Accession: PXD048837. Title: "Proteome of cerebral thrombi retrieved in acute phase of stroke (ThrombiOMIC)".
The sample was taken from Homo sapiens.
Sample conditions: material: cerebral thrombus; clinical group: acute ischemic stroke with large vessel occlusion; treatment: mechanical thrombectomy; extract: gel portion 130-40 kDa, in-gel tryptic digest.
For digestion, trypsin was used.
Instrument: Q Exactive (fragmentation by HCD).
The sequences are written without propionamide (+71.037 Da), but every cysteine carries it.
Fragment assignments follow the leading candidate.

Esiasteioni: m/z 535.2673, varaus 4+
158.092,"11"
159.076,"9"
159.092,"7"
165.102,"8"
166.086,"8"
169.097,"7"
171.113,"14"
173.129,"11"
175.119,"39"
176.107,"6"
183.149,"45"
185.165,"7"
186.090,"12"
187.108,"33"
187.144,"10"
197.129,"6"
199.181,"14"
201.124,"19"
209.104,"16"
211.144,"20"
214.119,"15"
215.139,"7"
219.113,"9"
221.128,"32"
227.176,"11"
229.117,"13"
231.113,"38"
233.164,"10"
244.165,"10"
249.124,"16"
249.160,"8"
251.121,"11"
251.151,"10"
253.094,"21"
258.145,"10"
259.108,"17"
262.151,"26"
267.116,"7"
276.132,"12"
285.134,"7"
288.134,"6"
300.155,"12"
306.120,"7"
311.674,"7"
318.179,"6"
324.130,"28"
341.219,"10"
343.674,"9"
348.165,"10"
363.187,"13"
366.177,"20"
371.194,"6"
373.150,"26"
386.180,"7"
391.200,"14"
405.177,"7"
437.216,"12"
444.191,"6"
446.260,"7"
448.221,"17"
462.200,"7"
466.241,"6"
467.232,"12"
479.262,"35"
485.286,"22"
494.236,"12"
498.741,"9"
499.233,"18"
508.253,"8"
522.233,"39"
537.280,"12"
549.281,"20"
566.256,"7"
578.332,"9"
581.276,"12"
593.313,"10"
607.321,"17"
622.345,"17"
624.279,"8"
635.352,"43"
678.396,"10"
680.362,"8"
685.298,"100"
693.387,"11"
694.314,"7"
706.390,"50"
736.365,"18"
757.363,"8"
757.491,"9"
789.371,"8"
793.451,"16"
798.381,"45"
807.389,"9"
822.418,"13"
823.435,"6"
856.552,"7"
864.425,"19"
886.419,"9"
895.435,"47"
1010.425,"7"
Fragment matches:
y1-NH3: 158.092
b2: 171.113
y1: 175.119
a3: 258.145
y6-CH4SO²⁺: 311.674
y6²⁺: 343.674
a5: 466.241
y5-CH4SO: 485.286
b5: 494.236
y9-H2O²⁺: 498.741
y9-NH3²⁺: 499.233
y5: 549.281
y10²⁺: 581.276
b6: 607.321
y6-CH4SO: 622.345
b7: 736.365
y8-CH4SO: 822.418
b8: 864.425
y8: 886.419
Interpretation: GLDAHLEQIFQEAHGM[Oxidation]VAR 0.90
Calculated mass: 2137.0375 Da
Explained intensity: 18%
Backbone bonds with an ion: 10 of 18
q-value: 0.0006
Protein: Spectrin beta chain, erythrocytic (SPTB, P11277)
Organism: Homo sapiens
Further peaks fit a co-eluting peptide: HDLLVGAPLYMESR/3 at m/z 534.28, with b2 253.094, y2 262.151, b3 366.177, b4 479.262, y4 522.233, b5 578.332, b6 635.352, y5 685.298, b7 706.390, y6 798.381, y7 895.435